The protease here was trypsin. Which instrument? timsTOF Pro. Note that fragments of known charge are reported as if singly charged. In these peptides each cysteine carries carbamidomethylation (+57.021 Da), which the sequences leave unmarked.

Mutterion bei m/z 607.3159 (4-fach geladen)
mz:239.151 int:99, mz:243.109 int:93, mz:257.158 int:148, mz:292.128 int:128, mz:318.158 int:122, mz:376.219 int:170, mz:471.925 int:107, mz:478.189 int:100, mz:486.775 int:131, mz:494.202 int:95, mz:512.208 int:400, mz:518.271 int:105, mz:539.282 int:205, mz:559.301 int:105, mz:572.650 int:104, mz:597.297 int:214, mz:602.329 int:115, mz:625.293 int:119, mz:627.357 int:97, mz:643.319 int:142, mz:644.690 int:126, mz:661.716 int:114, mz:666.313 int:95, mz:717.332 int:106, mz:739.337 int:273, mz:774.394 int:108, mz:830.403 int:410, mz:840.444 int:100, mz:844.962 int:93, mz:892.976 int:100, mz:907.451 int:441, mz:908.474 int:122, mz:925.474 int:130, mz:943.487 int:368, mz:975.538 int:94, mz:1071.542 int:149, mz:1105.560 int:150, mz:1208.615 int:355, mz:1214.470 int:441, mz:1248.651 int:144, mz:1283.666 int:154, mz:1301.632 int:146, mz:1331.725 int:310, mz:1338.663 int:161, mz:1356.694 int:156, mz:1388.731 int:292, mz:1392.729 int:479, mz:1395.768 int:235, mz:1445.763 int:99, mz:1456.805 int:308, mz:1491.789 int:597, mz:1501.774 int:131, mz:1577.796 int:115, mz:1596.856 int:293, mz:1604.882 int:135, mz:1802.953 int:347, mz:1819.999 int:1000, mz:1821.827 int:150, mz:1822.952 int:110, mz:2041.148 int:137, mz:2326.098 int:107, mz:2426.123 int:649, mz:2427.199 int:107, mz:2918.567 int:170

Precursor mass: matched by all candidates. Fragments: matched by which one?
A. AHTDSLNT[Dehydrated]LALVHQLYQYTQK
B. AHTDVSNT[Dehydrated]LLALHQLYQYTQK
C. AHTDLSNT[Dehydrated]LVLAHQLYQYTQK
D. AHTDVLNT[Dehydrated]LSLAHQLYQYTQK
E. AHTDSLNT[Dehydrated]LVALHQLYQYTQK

Pick E, AHTDSLNT[Dehydrated]LVALHQLYQYTQK. The b and y ion matches total 12 for A, 10 for B, 12 for C, 9 for D and 14 for E.

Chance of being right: 90%
Assignments: 1491.789: y12, 1392.729: y11, 830.403: y6, 512.208: b5, 943.487: y7, 1208.615: y9, 1596.856: b15, 739.337: b7, 597.297: a6, 539.282: y4, 376.219: y3, 1105.560: b11, 1071.542: y8, 1604.882: y13, 925.474: y7-H2O, 625.293: b6, 892.976: y15-NH3++, 494.202: b5-H2O